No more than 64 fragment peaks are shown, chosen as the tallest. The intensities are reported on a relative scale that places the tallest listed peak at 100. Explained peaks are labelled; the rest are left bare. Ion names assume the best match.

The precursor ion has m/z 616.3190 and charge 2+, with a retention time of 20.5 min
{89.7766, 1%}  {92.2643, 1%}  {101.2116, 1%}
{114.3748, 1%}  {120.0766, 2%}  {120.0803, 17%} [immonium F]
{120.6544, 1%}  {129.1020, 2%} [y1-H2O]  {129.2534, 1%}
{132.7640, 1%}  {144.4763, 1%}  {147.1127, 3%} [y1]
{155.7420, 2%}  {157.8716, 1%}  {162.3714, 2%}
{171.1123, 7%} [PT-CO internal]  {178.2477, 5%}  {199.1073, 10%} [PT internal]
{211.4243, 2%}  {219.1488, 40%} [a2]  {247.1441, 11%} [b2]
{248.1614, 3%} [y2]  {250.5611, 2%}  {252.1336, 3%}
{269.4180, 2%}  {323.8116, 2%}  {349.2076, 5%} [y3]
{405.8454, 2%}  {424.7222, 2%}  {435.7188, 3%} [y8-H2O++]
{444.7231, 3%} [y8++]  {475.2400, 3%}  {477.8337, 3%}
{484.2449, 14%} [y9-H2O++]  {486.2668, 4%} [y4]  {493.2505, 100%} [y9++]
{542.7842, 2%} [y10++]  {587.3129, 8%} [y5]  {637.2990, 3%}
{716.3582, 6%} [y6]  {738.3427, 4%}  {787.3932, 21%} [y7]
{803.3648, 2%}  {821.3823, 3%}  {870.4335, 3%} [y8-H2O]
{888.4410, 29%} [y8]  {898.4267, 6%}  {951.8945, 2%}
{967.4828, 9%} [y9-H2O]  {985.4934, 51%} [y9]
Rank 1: FVPTAETHTTK
P(correct): 0.99
Modifications: none | Elemental formula: C55H86N14O18 | Matched intensity: 85% | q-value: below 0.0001 | Residues the ladder does not order: none

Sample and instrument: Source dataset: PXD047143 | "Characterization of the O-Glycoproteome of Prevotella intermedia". The biological source of the sample is Prevotella intermedia ATCC 25611 = DSM 20706. Sample details: strain: ATCC 25611. Proteins were cut into peptides with trypsin. Instrument | Orbitrap Fusion Lumos.